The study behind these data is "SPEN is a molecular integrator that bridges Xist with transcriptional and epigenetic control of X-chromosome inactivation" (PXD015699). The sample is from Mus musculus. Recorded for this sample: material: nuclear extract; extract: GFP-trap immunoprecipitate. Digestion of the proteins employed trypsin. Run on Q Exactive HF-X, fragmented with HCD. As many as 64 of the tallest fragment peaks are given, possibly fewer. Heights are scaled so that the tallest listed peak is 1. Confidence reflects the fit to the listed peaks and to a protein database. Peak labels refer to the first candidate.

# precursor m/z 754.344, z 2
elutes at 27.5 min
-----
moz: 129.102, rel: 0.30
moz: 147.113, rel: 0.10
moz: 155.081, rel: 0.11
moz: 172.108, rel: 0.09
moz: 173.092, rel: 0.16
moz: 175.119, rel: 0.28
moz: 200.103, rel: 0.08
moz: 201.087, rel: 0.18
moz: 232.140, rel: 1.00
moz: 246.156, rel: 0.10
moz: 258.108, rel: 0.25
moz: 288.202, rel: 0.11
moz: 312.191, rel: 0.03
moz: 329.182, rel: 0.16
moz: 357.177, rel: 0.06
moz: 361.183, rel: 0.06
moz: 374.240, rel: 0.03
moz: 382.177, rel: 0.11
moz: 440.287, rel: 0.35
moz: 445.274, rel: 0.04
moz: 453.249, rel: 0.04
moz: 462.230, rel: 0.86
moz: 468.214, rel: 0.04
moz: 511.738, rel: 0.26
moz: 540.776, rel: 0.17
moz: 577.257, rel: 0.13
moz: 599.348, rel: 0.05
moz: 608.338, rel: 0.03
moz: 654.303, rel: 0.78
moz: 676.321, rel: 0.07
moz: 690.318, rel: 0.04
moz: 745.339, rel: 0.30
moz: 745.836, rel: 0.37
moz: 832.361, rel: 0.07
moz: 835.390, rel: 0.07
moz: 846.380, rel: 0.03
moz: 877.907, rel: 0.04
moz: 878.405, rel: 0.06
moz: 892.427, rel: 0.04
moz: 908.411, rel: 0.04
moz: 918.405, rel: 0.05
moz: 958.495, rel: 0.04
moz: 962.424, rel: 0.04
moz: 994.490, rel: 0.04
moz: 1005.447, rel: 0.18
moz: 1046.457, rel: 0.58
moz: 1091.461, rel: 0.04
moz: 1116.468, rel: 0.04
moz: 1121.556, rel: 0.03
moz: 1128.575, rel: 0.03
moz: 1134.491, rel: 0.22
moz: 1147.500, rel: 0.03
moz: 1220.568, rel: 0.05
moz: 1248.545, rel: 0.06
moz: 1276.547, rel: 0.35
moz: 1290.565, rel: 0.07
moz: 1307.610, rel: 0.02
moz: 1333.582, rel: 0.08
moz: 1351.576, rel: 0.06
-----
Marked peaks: a2 (173.09); y1 (175.12); b2 (201.09); y2 (232.14); b3 (258.11); a4 (329.18); b4 (357.18); y3 (361.18); y4 (462.23); y9 2+ (511.74); y5 (577.26); y12 2+ (654.30); y6 (676.32); precursor-H2O 2+ (745.34); precursor-NH3 2+ (745.84); b8 (832.36); y8-NH3 (918.41); y9-NH3 (1005.45); b10 (1046.46); y10-NH3 (1134.49); b11 (1147.50); a12 (1248.55); b12 (1276.55); y12-NH3 (1290.57); y12 (1307.61)
Peptide: AEGVESCRVDTEGR (very high, 99%)
Mods: none | Matched intensity: 72% | Bonds covered: 10 of 13 | Protein: Sal-like protein 4 (Sall4, Q8BX22) | Protein's organism: Mus musculus | Measured neutral mass: 1506.673 Da | Stretches of unproven order: A1-E2, S6-R8